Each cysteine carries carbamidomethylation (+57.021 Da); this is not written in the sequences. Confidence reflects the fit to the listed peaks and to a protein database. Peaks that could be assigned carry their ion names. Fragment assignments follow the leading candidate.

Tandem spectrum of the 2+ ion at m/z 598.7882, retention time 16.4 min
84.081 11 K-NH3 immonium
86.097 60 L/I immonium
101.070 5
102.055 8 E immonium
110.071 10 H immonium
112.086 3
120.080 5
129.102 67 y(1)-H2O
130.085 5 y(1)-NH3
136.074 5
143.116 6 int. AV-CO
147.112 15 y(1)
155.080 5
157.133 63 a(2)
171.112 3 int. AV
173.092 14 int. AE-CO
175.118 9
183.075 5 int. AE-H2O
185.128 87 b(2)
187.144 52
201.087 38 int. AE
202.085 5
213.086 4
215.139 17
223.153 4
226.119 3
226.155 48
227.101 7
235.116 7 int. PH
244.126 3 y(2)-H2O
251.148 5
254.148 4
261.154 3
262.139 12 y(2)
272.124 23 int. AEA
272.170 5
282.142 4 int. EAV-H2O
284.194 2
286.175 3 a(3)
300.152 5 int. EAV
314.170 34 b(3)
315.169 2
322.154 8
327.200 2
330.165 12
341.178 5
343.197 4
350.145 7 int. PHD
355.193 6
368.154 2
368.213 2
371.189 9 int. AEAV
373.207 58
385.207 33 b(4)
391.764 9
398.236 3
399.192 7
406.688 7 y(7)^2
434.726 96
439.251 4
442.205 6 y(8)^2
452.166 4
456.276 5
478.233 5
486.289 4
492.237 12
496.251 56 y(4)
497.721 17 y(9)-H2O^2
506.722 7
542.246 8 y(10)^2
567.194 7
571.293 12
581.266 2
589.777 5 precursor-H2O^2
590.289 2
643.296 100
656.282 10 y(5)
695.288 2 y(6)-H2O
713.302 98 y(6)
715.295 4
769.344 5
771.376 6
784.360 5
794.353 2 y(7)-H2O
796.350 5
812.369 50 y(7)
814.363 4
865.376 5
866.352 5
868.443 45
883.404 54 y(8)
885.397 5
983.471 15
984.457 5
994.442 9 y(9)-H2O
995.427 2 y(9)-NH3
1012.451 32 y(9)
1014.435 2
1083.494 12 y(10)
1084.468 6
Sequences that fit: {"LAEAVGCPHDK": 0.99}
Calculated mass: 1195.5656 Da
Error: -3.1 ppm
Intensity explained: 57%
Bonds covered: 9 of 10
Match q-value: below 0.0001
Precursor neutral mass: 1195.562 Da
Further peaks fit a co-eluting peptide: TIDPKPCNPR, 2+, precursor 599.30. Ions: 175.118 -> y(1), 215.139 -> b(2), 272.170 -> y(2), 330.165 -> b(3), 643.296 -> y(5), 868.443 -> y(7), 983.471 -> y(8)

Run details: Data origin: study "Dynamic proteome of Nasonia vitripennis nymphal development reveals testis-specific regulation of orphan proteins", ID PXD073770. The sample was sourced from Nasonia vitripennis. Digestion protease: trypsin. The mass spectrometer used for acquisition was Q Exactive HF.